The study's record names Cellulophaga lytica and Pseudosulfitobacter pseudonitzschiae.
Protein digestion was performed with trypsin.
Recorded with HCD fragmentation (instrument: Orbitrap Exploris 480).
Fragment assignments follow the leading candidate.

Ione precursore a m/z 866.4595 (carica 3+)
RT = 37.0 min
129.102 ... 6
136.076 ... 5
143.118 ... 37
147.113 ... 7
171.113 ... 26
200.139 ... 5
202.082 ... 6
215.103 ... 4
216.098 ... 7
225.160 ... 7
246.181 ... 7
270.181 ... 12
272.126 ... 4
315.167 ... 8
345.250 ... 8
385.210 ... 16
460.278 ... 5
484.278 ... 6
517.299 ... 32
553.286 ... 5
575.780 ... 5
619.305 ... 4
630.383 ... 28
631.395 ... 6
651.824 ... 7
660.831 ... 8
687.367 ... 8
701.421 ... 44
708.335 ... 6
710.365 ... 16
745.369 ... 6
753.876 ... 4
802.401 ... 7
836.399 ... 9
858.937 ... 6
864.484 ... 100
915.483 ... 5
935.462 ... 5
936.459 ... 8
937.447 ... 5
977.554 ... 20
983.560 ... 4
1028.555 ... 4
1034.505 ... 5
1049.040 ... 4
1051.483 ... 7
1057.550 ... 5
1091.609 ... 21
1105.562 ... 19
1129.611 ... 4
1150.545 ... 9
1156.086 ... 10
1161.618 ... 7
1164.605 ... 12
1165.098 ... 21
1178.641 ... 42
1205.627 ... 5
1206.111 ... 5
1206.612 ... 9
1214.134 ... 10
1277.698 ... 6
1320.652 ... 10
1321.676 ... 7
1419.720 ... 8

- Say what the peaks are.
  147.113 (y1 +K), 246.181 (y2 +V), 345.250 (y3 +V), 460.278 (y4 +D), 517.299 (y5 +G), 630.383 (y6 +I), 701.421 (y7 +A), 864.484 (y8 +Y), 1091.609 (y10 +NI), 1178.641 (y11 +S), 1277.698 (y12 +V), 1057.550 (y19++), 1164.605 (y21++ +DV), 1214.134 (y22++ +V), 171.113 (b2 +GL), 270.181 (b3 +V), 385.210 (b4 +D), 484.278 (b5 +V), 1105.562 (b10), 553.286 (b10++), 1206.612 (b11 +T), 1320.652 (b12 +N), 660.831 (b12++), 1419.720 (b13 +V), 710.365 (b13++), 753.876 (b14++ +S), 129.102 (y1-H2O), 1161.618 (y11-NH3), 687.367 (y13-H2O++), 1049.040 (y19-NH3++), 1156.086 (y21-NH3++), 1205.627 (y22-NH3++), 651.824 (b12-H2O++), 745.369 (b14-NH3++), 858.937 (b16-NH3++), 143.118 (a2), 202.082 (internal SN), 215.103 (internal VD), 216.098 (internal TN), 272.126 (internal GDV), 315.167 (internal TNV), 136.076 (imm. Y), 1165.098 (y21++ 13C)

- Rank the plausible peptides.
  GLVDVNEHLQTNVSNIYAIGDVVK
Posterior probability: 0.99

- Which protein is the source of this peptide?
  Dihydrolipoyl dehydrogenase (Celly_3023, F0RCV8, Cellulophaga lytica), residues 314 to 337.

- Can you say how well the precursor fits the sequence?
  We calculate m/z 866.4572, so the error is +2.7 ppm.